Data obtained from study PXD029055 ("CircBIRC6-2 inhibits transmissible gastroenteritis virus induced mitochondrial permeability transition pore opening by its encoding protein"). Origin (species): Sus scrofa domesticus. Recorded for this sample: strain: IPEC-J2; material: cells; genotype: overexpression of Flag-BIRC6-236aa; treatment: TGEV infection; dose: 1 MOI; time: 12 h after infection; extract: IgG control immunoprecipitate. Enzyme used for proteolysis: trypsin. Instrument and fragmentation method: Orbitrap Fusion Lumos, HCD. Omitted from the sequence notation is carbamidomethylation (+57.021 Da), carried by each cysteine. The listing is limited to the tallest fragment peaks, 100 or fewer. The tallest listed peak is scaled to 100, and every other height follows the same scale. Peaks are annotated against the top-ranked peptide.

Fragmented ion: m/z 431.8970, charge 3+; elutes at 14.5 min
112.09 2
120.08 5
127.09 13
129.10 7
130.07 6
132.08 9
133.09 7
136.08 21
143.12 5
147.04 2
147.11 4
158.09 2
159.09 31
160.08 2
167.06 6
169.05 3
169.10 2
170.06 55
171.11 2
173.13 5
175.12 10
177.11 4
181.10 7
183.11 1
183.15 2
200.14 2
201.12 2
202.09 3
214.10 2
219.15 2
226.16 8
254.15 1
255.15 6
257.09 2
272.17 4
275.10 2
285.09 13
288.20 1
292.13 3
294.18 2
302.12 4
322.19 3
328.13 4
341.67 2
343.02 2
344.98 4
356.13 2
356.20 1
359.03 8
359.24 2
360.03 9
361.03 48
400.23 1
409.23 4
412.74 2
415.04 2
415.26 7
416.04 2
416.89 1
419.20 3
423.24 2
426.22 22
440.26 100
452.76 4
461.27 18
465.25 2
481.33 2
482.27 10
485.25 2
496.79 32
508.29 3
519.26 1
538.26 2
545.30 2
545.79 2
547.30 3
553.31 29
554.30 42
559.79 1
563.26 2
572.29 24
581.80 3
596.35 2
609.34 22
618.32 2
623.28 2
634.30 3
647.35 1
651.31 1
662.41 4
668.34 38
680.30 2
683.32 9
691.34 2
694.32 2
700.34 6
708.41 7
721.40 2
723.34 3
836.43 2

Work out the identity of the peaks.
  175.12 y1
  272.17 y2
  440.26 y4
  356.20 y6^2+
  412.74 y7^2+
  461.27 y8^2+
  496.79 y9^2+
  554.30 y10^2+
  302.12 b2
  158.09 y1-17
  255.15 y2-17
  423.24 y4-17
  452.76 y8-17^2+
  545.30 y10-18^2+
  545.79 y10-17^2+
  419.20 b7-17^2+
  426.22 prec-17^3+
  482.27 internal-PLRD
  112.09 imm. R-17
  159.09 imm. W

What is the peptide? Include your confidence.
WDAPLRDPAPR
Assignment confidence: 0.99

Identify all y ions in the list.
y1, y2, y4, y6, y7, y8, y9 and y10.